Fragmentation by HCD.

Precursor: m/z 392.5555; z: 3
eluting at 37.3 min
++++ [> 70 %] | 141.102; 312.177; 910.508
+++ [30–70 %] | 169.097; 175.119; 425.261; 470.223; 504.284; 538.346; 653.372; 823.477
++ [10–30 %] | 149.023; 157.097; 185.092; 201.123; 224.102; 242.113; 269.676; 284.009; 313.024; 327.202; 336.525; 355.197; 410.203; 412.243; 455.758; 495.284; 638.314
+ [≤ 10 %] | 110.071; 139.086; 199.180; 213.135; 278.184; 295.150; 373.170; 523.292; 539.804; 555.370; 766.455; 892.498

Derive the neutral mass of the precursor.
The value is 1174.645 Da, the product of (m/z − 1.00728) and 3.

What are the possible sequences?
PAPSGLDLLHR
Conf.: 0.99

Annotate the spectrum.
110.071 is immonium H, 141.102 is a2, 157.097 is int PS-CO, 169.097 is b2, 175.119 is y1, 185.092 is int PS, 213.135 is y3²⁺, 224.102 is int PSG-H2O, 242.113 is int PSG, 269.676 is y4²⁺, 295.150 is y2-NH3, 312.177 is y2, 336.525 is y9³⁺, 355.197 is int PSGL, 373.170 is int SGLD, 410.203 is b5, 412.243 is y7²⁺, 425.261 is y3, 455.758 is y8²⁺, 470.223 is int PSGLD, 495.284 is y9-H2O²⁺, 504.284 is y9²⁺, 523.292 is b6, 538.346 is y4, 539.804 is y10²⁺, 638.314 is b7, 653.372 is y5, 766.455 is y6, 823.477 is y7, 892.498 is y8-H2O, 910.508 is y8